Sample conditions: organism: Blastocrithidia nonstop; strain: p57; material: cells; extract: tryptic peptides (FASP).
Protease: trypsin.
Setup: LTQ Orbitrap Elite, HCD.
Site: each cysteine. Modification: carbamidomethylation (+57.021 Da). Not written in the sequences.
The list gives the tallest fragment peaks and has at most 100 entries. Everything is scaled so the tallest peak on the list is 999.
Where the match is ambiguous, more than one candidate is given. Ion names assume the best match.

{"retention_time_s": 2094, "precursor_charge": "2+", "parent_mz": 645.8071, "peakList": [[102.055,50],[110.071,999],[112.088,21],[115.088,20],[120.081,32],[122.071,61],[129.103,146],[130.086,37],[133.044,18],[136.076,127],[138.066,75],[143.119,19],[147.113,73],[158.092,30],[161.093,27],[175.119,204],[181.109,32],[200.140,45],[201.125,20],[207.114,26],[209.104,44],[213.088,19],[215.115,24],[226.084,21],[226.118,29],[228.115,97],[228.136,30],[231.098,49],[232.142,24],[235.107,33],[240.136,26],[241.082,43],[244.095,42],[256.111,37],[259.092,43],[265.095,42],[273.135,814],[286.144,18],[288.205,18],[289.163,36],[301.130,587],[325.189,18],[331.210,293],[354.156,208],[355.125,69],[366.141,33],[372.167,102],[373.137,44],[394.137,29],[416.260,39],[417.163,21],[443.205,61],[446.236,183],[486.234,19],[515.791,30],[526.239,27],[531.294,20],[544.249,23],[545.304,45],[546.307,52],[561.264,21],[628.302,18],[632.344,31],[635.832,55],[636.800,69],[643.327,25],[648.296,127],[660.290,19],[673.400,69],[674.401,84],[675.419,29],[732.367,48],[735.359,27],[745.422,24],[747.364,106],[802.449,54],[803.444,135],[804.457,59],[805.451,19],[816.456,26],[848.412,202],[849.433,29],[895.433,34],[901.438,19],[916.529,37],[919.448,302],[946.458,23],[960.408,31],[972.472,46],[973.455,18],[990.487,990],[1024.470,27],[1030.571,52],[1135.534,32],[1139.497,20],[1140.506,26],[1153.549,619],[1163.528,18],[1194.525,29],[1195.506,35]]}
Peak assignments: 175.119 [y1 +R]; 232.142 [y2 +G]; 331.210 [y3 +V]; 446.236 [y4 +D]; 561.264 [y5 +D]; 648.296 [y6 +S]; 747.364 [y7 +V]; 848.412 [y8 +T]; 919.448 [y9 +A]; 990.487 [y10 +A]; 1153.549 [y11 +Y]; 301.130 [b2 +HY]; 372.167 [b3 +A]; 443.205 [b4 +A]; 544.249 [b5 +T]; 643.327 [b6 +V]; 960.408 [b9 +SDD]; 158.092 [y1-NH3]; 215.115 [y2-NH3]; 901.438 [y9-H2O]; 972.472 [y10-H2O]; 973.455 [y10-NH3]; 1135.534 [y11-H2O]; 354.156 [b3-H2O]; 526.239 [b5-H2O]; 273.135 [a2]; 636.800 [precursor-H2O(2+)]; 201.125 [TV internal]; 207.114 [YA-CO internal]; 235.107 [YA internal]; 417.163 [VSDD internal]; 110.071 [immonium H]; 112.088 [immonium R-NH3]; 136.076 [immonium Y]
Candidate: HYAATVSDDVGR
Estimated probability: 99%
Elemental formula: C54H83N17O20; Monoisotopic mass: 1289.6000 Da; Matched intensity: 71%; Observed mass: 1289.600 Da; Order not shown by the fragments: none